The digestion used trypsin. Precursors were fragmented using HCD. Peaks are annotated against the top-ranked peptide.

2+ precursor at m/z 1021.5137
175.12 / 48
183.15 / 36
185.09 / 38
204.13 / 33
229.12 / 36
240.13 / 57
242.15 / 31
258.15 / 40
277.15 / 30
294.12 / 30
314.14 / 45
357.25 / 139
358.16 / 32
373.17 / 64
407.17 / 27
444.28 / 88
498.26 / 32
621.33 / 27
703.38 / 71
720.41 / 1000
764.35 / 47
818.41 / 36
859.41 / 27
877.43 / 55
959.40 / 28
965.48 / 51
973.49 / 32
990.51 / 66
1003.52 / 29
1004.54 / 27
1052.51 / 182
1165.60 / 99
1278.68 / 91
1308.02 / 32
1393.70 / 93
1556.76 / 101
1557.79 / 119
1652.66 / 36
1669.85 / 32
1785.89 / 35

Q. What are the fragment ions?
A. 1052.51 -> y9, 357.25 -> y3, 1556.76 -> y13, 1165.60 -> y10, 1393.70 -> y12, 1278.68 -> y11, 444.28 -> y4, 703.38 -> y6, 990.51 -> b8, 373.17 -> b3, 240.13 -> b2-H2O, 877.43 -> b7, 965.48 -> y8, 764.35 -> b6, 258.15 -> b2, 185.09 -> internal-SP, 818.41 -> y7, 229.12 -> internal-DI, 1669.85 -> y14, 358.16 -> internal-EDI, 973.49 -> b8-NH3, 277.15 -> internal-IY, 859.41 -> b7-H2O

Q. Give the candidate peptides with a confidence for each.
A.
#1 KEDIYDLLSFDC(+57.02)VSPIK 0.99

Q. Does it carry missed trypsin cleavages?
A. It contains 1, located after K1.